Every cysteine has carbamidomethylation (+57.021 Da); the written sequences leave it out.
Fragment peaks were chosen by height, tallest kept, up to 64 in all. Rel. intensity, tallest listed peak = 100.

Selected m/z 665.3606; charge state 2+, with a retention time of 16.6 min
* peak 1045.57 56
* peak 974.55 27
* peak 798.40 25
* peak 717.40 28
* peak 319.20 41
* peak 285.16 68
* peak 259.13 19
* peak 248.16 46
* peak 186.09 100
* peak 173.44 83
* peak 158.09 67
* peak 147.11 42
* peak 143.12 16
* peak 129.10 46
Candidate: NAVAEKNNAVATK [99%]
PTMs: none
Molecular formula: C55H96N18O20
Theoretical neutral mass: 1328.7048 Da
Intensity explained: 74%
Bonds covered: 6 of 12
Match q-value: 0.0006
Protein's organism: Mus musculus
Stretches of unproven order: N1-A2, A4-K6, N7-V10
Peak annotations:
* peak 1045.57 56 y10+
* peak 974.55 27 ?
* peak 798.40 25 ?
* peak 717.40 28 y7+
* peak 319.20 41 y3+
* peak 285.16 68 b3+
* peak 259.13 19 ?
* peak 248.16 46 y2+
* peak 186.09 100 b2+
* peak 173.44 83 ?
* peak 158.09 67 a2+
* peak 147.11 42 y1+
* peak 143.12 16 ?
* peak 129.10 46 y1-H2O+

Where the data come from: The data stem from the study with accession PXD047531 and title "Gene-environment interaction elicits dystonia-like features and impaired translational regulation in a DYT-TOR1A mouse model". The sample was prepared from Mus musculus. The sample: material: cerebral cortex; treatment: naive (no nerve injury); fraction: 5. Proteolysis: trypsin. Fragmentation: HCD; instrument: Orbitrap Fusion.